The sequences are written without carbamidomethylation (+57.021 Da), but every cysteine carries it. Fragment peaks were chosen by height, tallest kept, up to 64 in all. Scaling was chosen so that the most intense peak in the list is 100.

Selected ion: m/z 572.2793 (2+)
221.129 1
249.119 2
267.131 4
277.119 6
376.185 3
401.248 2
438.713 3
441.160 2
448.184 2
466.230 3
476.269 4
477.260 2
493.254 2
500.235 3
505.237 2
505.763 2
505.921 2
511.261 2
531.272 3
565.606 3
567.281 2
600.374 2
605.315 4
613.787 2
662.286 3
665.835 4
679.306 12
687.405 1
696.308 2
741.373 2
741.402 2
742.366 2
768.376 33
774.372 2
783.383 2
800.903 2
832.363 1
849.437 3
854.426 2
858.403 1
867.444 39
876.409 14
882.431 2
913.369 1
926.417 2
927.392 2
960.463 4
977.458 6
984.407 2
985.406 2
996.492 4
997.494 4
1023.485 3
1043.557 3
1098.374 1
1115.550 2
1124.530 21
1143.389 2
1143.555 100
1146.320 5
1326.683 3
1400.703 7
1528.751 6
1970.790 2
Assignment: FEVYEK[+86.0368]KD (prob. 0.60); else FEVYEKK[+86.0368]D (prob. 0.30)
The fragments leave the site open.
Peak labels (first sequence): 249.12 (a2+); 277.12 (b2+); 376.19 (b3+); 476.27 (y3+); 505.76 (b7++); 605.32 (y4+); 768.38 (y5+); 849.44 (y6-H2O+); 854.43 (a6+); 867.44 (y6+); 882.43 (b6+); 996.49 (y7+); 997.49 (y7+ M+1); 1143.56 (precursor+)

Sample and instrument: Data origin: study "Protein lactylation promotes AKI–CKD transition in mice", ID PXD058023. Sample from Mus musculus. Recorded for this sample: material: kidney. The peptides result from digestion with trypsin. Spectra were acquired on timsTOF Pro. Note that fragments of known charge are reported as if singly charged.